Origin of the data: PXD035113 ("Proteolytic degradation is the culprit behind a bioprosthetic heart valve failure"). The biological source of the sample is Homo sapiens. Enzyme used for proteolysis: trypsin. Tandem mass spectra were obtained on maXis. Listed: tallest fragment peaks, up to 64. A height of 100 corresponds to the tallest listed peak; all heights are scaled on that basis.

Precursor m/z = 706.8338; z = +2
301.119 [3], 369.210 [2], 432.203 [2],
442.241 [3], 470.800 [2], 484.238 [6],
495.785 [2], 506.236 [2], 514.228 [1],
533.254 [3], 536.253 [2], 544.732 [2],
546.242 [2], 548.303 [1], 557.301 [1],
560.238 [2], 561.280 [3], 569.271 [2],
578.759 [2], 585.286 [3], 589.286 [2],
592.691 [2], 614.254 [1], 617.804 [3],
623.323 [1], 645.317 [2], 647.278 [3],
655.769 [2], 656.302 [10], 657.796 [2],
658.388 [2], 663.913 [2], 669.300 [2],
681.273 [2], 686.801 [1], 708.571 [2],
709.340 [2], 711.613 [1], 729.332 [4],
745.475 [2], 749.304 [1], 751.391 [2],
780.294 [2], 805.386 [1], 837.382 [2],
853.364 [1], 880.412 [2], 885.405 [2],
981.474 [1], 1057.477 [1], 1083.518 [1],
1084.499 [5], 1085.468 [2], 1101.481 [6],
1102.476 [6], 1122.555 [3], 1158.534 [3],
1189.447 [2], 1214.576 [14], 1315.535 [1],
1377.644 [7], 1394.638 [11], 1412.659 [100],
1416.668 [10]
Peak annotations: y3 432.203, y4 533.254, y9 1101.481, y10 1214.576, y11^2+ 656.302, b4 369.210, b5 484.238, b6 585.286, b8 880.412, b9 981.474, parent 1412.659, y9 isotope 1102.476
Candidate: TPLGDTTH[Carbamidomethyl]TC[Carbamidomethyl]PR, leaning, 75%